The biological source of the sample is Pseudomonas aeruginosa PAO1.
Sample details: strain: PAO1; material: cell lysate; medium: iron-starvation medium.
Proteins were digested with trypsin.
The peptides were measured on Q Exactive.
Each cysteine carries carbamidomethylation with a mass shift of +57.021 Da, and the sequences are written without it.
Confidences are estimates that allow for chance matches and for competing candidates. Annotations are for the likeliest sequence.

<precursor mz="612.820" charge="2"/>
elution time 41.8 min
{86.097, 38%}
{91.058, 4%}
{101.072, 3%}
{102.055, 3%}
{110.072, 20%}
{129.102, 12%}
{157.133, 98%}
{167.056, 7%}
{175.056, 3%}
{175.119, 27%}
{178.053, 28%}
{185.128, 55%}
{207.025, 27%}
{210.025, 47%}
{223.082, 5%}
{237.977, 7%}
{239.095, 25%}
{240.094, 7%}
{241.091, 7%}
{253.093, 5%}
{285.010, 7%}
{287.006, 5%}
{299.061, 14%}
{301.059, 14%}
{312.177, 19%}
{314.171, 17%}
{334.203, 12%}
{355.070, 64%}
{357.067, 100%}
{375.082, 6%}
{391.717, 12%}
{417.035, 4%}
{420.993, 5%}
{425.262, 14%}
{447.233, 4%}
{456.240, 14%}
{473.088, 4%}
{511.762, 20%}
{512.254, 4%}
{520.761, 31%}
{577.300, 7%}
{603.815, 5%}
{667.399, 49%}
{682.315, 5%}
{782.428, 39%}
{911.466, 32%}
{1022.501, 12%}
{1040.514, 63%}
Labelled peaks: 175.12 = y1 +R; 312.18 = y2 +H; 425.26 = y3 +I; 667.40 = y6 +GGK; 334.20 = y6^2+; 782.43 = y7 +D; 391.72 = y7^2+; 911.47 = y8 +E; 456.24 = y8^2+; 1040.51 = y9 +E; 520.76 = y9^2+; 577.30 = y10^2+ +I; 185.13 = b2 +AI; 314.17 = b3 +E; 447.23 = y8-H2O^2+; 1022.50 = y9-H2O; 157.13 = a2; 603.82 = parent-H2O^2+; 86.10 = imm(L/I); 102.06 = imm(E); 110.07 = imm(H)
Peptide call: AIEEDGGKIHR
Confidence in the match: almost certain
PTMs: none | Elemental formula: C51H85N17O18 | Calculated monoisotopic mass: 1223.6258 Da | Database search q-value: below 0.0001 | Source protein: Small ribosomal subunit protein bS6 (rpsF, Q9HUM9) | Protein's organism: Pseudomonas aeruginosa